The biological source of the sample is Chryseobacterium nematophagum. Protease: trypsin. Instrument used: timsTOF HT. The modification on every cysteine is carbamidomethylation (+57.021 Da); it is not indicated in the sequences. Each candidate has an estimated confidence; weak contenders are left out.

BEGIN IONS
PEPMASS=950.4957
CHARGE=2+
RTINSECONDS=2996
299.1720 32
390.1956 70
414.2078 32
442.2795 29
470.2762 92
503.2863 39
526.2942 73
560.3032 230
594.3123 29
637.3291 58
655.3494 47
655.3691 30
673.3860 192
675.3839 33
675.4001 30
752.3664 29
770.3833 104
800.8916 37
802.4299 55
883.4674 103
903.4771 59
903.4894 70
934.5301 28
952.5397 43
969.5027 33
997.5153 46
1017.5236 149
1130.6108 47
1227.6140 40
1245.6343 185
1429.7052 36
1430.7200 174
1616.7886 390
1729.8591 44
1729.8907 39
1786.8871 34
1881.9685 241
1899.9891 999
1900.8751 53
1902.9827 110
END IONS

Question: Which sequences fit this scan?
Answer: LGIWGQDINTEIGLENK
P(correct): 99%

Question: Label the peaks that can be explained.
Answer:
390.20  y3
503.29  y4
560.30  y5
673.39  y6
802.43  y7
903.48  y8
1017.52  y9
1130.61  y10
1245.63  y11
1430.72  y13
1616.79  y14
1729.89  y15
1786.89  y16
470.28  b4
655.35  b6
770.38  b7
883.47  b8
997.52  b9
1227.61  b11
655.37  y6-18
752.37  b7-18
442.28  a4
1899.99  prec

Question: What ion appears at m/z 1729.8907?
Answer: The peak at m/z 1729.8907 is assigned to y15, which represents the last 15 residues (IWGQDINTEIGLENK), charge 1+.

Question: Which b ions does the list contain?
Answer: b4, b6, b7, b8, b9 and b11.

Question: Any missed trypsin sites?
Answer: Missed sites: 0.